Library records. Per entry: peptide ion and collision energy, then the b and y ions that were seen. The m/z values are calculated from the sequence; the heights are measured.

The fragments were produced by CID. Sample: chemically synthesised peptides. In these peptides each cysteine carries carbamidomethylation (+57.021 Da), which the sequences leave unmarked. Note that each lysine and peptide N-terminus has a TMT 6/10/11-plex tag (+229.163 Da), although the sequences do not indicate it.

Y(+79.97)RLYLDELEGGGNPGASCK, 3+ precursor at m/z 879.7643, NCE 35
315.154, 200 <b2(2+)>
371.696, 100 <b3(2+)>
376.276, 2400 <y1>
424.729, 1300 <y6(2+)>
453.228, 400 <b4(2+)>
473.200, 500 <b1>
481.750, 100 <y7(2+)>
509.770, 500 <b5(2+)>
536.306, 1000 <y2>
567.282, 7002 <y10(2+)>
623.338, 2300 <y3>
629.301, 300 <b2>
631.803, 1700 <y11(2+)>
688.346, 1400 <y12(2+)>
694.376, 1300 <y4>
742.385, 600 <b3>
751.397, 1200 <y5>
752.867, 3201 <y13(2+)>
781.379, 1400 <b10(2+)>
809.889, 1100 <b11(2+)>
810.380, 1000 <y14(2+)>
838.400, 1899 <b12(2+)>
848.450, 10000 <y6>
895.422, 7900 <b13(2+)>
905.448, 400 <b4>
943.948, 700 <b14(2+)>
948.454, 100 <y16(2+)>
962.493, 700 <y7>
972.459, 2300 <b15(2+)>
1004.996, 100 <y17(2+)>
1007.977, 1600 <b16(2+)>
1018.532, 800 <b5>
1019.514, 800 <y8>
1051.493, 200 <b17(2+)>
1076.536, 800 <y9>
1083.047, 200 <y18(2+)>
1131.509, 300 <b18(2+)>
1133.559, 3201 <y10>
1262.602, 800 <y11>
1375.686, 500 <y12>
1504.729, 1200 <y13>
1619.753, 100 <y14>
1675.793, 100 <b12>
1789.836, 400 <b13>

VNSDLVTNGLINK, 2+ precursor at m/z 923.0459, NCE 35
329.239, 1035 <b1>
376.276, 1149 <y1>
443.282, 460 <b2>
490.319, 2184 <y2>
530.314, 575 <b3>
603.403, 1609 <y3>
645.341, 10000 <b4>
716.487, 460 <y4>
758.425, 2529 <b5>
773.508, 2184 <y5>
857.493, 3333 <b6>
887.551, 1494 <y6>
958.541, 575 <b7>
988.599, 4138 <y7>
1072.584, 1265 <b8>
1087.667, 1609 <y8>
1129.605, 575 <b9>
1200.751, 4941 <y9>
1242.689, 1724 <b10>
1315.778, 804 <y10>
1355.773, 1724 <b11>
1402.810, 575 <y11>
1469.816, 1035 <b12>
1516.853, 2069 <y12>

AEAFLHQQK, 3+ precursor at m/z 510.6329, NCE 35
301.207, 200 <b1>
316.700, 400 <y3(2+)>
376.276, 4199 <y1>
385.230, 3899 <y4(2+)>
430.250, 800 <b2>
441.772, 600 <y5(2+)>
449.753, 3000 <b6(2+)>
501.287, 1100 <b3>
504.334, 7300 <y2>
513.782, 400 <b7(2+)>
515.306, 100 <y6(2+)>
550.824, 800 <y7(2+)>
577.811, 2200 <b8(2+)>
615.346, 2300 <y8(2+)>
632.393, 6401 <y3>
648.355, 3999 <b4>
761.440, 10000 <b5>
769.452, 900 <y4>
898.498, 1300 <b6>

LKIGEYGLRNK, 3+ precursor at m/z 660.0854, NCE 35
343.254, 303 <b1>
350.760, 303 <b2(2+)>
376.276, 606 <y1>
407.302, 152 <b3(2+)>
435.812, 152 <b4(2+)>
490.319, 10000 <y2>
500.334, 757 <b5(2+)>
581.865, 454 <b6(2+)>
583.330, 303 <y8(2+)>
610.376, 303 <b7(2+)>
639.872, 1818 <y9(2+)>
646.420, 1061 <y3>
666.918, 152 <b8(2+)>
700.512, 454 <b2>
744.969, 606 <b9(2+)>
801.990, 909 <b10(2+)>
813.596, 303 <b3>
816.525, 152 <y5>
818.501, 1061 <y10(2+)>
870.618, 152 <b4>
979.589, 152 <y6>
999.660, 2727 <b5>
1162.724, 152 <b6>
1165.653, 152 <y8>

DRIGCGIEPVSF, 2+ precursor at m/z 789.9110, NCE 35
253.118, 500 <y2>
345.197, 1300 <b1>
352.187, 100 <y3>
444.732, 600 <b6(2+)>
449.239, 1500 <y4>
501.298, 2000 <b2>
565.795, 7900 <b8(2+)>
578.282, 200 <y5>
614.382, 6001 <b3>
663.856, 10000 <b10(2+)>
671.404, 300 <b4>
707.372, 3799 <b11(2+)>
748.388, 100 <y7>
831.434, 200 <b5>
888.456, 600 <b6>
965.440, 200 <y9>
1001.540, 2100 <b7>
1078.524, 100 <y10>
1130.583, 7700 <b8>
1234.625, 1400 <y11>
1326.704, 800 <b10>

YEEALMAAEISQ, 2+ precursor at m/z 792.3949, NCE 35
234.108, 1751 <y2>
347.193, 1500 <y3>
476.235, 2251 <y4>
522.276, 250 <b2>
547.272, 2251 <y5>
618.309, 3752 <y6>
651.319, 500 <b3>
722.356, 1250 <b4>
749.350, 2500 <y7>
835.440, 4750 <b5>
862.434, 750 <y8>
933.471, 250 <y9>
966.480, 7503 <b6>
1037.517, 7002 <b7>
1108.555, 6752 <b8>
1237.597, 7253 <b9>
1350.681, 10000 <b10>
1437.713, 2001 <b11>

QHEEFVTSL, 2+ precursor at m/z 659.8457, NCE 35
219.134, 353 <y2>
320.182, 1177 <y3>
358.229, 235 <b1>
377.190, 1294 <b4(2+)>
419.250, 235 <y4>
450.724, 5410 <b5(2+)>
495.288, 471 <b2>
500.258, 10000 <b6(2+)>
550.782, 8706 <b7(2+)>
566.318, 353 <y5>
594.298, 2705 <b8(2+)>
624.330, 588 <b3>
753.373, 1412 <b4>
900.441, 1647 <b5>
961.463, 353 <y8>
999.510, 6235 <b6>
1100.557, 235 <b7>

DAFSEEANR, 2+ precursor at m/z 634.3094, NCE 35
289.162, 200 <y2>
345.197, 7002 <b1>
360.199, 4399 <y3>
416.234, 2000 <b2>
489.242, 4900 <y4>
563.303, 3000 <b3>
618.284, 1400 <y5>
650.335, 1400 <b4>
705.316, 1700 <y6>
779.377, 6802 <b5>
852.385, 2400 <y7>
908.420, 7700 <b6>
923.422, 10000 <y8>
979.457, 2800 <b7>
1093.500, 2800 <b8>

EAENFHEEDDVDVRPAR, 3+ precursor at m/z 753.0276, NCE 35
299.693, 10000 <y5(2+)>
343.209, 1746 <y3>
357.206, 317 <y6(2+)>
359.213, 635 <b1>
406.741, 3650 <y7(2+)>
430.250, 317 <b2>
464.254, 3333 <y8(2+)>
479.235, 1270 <b6(2+)>
499.310, 476 <y4>
521.767, 793 <y9(2+)>
543.756, 1270 <b7(2+)>
559.292, 952 <b3>
586.289, 952 <y10(2+)>
598.378, 2698 <y5>
608.278, 793 <b8(2+)>
650.810, 793 <y11(2+)>
665.791, 1587 <b9(2+)>
673.335, 952 <b4>
713.405, 159 <y6>
719.339, 1111 <y12(2+)>
723.305, 1904 <b10(2+)>
772.839, 793 <b11(2+)>
792.874, 476 <y13(2+)>
812.474, 1428 <y7>
820.404, 1746 <b5>
830.352, 5078 <b12(2+)>
849.895, 952 <y14(2+)>
914.416, 317 <y15(2+)>
927.501, 476 <y8>
949.935, 1270 <y16(2+)>
957.463, 1746 <b6>
957.937, 1428 <b14(2+)>
1006.463, 159 <b15(2+)>
1042.528, 1428 <y9>
1086.505, 793 <b7>
1215.548, 476 <b8>
1330.575, 1270 <b9>
1445.602, 1746 <b10>
1659.697, 2539 <b12>

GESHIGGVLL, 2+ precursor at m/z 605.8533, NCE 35
245.186, 200 <y2>
377.208, 300 <b5(2+)>
405.719, 600 <b6(2+)>
416.234, 200 <b2>
434.230, 4099 <b7(2+)>
483.764, 10000 <b8(2+)>
503.266, 100 <b3>
540.306, 3999 <b9(2+)>
571.381, 200 <y6>
640.325, 1200 <b4>
753.409, 900 <b5>
810.431, 200 <b6>
867.452, 100 <b7>
966.521, 200 <b8>

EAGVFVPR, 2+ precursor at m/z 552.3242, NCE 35
175.119, 900 <y1>
272.172, 1899 <y2>
359.213, 2800 <b1>
371.240, 500 <y3>
430.250, 1200 <b2>
487.271, 1100 <b3>
518.309, 1200 <y4>
586.340, 3501 <b4>
617.377, 500 <y5>
674.398, 2200 <y6>
733.408, 7500 <b5>
745.436, 5400 <y7>
832.477, 10000 <b6>
929.529, 600 <b7>